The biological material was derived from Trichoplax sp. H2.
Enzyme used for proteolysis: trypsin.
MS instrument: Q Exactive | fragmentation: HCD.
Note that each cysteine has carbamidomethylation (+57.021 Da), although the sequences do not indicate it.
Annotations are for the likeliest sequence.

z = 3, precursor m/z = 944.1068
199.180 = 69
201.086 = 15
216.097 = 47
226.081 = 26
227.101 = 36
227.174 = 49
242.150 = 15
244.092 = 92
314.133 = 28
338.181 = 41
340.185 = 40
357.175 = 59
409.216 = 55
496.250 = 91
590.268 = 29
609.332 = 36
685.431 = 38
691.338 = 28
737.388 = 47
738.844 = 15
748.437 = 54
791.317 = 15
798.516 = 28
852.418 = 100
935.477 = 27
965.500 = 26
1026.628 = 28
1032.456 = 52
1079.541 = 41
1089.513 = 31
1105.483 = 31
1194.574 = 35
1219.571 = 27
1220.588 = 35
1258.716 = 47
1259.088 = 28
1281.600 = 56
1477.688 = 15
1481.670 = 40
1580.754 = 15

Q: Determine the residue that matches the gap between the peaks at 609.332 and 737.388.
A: Measured gap 128.056 versus residue mass 128.059: a match to glutamine (Q).

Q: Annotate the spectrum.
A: 338.18 -> y2, 409.22 -> y3, 496.25 -> y4, 609.33 -> y5, 737.39 -> y6, 852.42 -> y7, 965.50 -> y8, 1079.54 -> y9, 1194.57 -> y10, 1281.60 -> y11, 1481.67 -> y13, 1580.75 -> y14, 244.09 -> b2, 357.18 -> b3, 791.32 -> b7, 1032.46 -> b9, 226.08 -> b2-18, 216.10 -> a2, 201.09 -> int AE, 242.15 -> int LQ

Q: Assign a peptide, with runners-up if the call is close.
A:
1. NEIGDDFLQFAVAESDNIDQLSAYR: confident, 99%